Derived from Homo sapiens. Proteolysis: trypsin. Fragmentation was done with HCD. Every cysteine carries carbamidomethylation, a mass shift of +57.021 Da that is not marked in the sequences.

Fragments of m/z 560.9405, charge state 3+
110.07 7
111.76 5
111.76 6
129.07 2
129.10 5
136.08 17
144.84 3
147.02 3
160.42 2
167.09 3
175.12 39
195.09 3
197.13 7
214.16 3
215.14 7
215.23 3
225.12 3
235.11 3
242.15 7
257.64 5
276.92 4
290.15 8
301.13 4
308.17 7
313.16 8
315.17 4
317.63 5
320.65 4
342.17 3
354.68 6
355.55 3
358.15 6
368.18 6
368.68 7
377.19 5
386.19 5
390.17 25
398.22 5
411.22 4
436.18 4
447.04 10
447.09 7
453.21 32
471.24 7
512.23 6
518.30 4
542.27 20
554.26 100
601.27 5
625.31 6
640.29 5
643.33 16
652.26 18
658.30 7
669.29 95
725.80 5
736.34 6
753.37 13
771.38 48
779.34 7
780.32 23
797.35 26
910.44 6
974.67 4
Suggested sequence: LGHYATQLQN[Deamidated]TYDR (0.99)
Modifications: deamidation on N10
Chemical formula: C73H109N21O25
Monoisotopic mass: 1679.7903 Da
Share of listed intensity explained: 77%
Bond coverage: 11 of 13
Species: Homo sapiens
Precursor neutral mass: 1679.800 Da
Peaks accounted for: 554.26 [y4]; 669.29 [y5]; 771.38 [b7]; 175.12 [y1]; 453.21 [y3]; 797.35 [y6]; 390.17 [y6-H2O++]; 780.32 [y6-NH3]; 542.27 [b5]; 652.26 [y5-NH3]; 136.08 [immonium Y]; 643.33 [b6]; 753.37 [b7-H2O]; 313.16 [b6-H2O++]; 290.15 [y2]; 308.17 [b3]; 110.07 [immonium H]; 779.34 [y6-H2O]; 242.15 [int(QL)]; 471.24 [b4]; 625.31 [b6-H2O]; 358.15 [int(GHY)]; 386.19 [b7++]; 377.19 [b7-H2O++]; 436.18 [y3-NH3]; 301.13 [int(HY)]; 214.16 [int(QL-CO)]; 195.09 [int(GH)]; 235.11 [int(YA)]; 167.09 [int(GH-CO)]